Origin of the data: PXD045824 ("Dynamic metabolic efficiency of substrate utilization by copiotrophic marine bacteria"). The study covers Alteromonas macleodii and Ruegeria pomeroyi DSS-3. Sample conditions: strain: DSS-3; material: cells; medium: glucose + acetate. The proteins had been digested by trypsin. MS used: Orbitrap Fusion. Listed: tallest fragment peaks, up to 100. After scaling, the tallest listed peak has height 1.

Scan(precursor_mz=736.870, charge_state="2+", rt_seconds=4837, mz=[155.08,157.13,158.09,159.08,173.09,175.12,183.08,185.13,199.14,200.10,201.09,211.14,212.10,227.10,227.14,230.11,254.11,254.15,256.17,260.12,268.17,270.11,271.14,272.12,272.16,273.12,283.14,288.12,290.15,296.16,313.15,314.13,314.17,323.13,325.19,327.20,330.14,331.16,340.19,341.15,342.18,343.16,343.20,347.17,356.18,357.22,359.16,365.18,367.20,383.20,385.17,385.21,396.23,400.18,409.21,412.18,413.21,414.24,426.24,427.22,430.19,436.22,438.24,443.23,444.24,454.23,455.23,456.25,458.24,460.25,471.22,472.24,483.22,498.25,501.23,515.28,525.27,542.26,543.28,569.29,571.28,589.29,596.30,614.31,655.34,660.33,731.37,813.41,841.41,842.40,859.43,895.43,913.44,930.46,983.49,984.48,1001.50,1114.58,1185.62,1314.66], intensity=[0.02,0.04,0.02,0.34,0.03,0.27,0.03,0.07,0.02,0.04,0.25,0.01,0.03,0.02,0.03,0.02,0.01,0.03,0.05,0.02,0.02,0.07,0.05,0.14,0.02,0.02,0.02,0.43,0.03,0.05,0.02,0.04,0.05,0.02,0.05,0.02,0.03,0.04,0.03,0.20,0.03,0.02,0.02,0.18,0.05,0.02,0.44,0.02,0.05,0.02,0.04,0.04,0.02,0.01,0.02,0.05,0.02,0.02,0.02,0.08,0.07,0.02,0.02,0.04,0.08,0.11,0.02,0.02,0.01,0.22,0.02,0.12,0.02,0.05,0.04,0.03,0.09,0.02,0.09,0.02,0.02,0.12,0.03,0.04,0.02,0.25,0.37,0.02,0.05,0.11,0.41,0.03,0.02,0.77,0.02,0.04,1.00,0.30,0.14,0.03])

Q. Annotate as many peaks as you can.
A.
175.12  y1 +R
290.15  y2 +D
347.17  y3 +G
460.25  y4 +I
589.29  y5 +E
660.33  y6 +A
731.37  y7 +A
859.43  y8 +Q
930.46  y9 +A
1001.50  y10 +A
1114.58  y11 +L
1185.62  y12 +A
1314.66  y13 +E
159.08  b2 +SA
288.12  b3 +E
359.16  b4 +A
472.24  b5 +L
543.28  b6 +A
614.31  b7 +A
813.41  b9 +QA
158.09  y1-NH3
273.12  y2-NH3
330.14  y3-NH3
443.23  y4-NH3
571.28  y5-H2O
841.41  y8-H2O
842.40  y8-NH3
913.44  y9-NH3
983.49  y10-H2O
984.48  y10-NH3
270.11  b3-H2O
341.15  b4-H2O
454.23  b5-H2O
525.27  b6-H2O
596.30  b7-H2O
260.12  a3
331.16  a4
444.24  a5
515.28  a6
157.13  int AL-CO
173.09  int AE-CO
183.08  int AE-H2O
185.13  int AL
200.10  int AQ
201.09  int AE
254.11  int AEA-H2O
256.17  int ALA
271.14  int AAQ
272.12  int AEA
296.16  int EAL-H2O
314.17  int EAL
327.20  int ALAA
342.18  int AAQA
385.21  int AEAL

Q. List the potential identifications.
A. SAEALAAQAAEIGDR
Certainty: 0.99

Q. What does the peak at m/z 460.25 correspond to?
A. m/z 460.25 is identified as y4, representing the last 4 residues (IGDR), charge 1+.

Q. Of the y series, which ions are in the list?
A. y1, y2, y3, y4, y5, y6, y7, y8, y9, y10, y11, y12 and y13.

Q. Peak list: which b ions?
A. b2, b3, b4, b5, b6, b7 and b9.

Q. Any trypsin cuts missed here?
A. Missed sites: 0.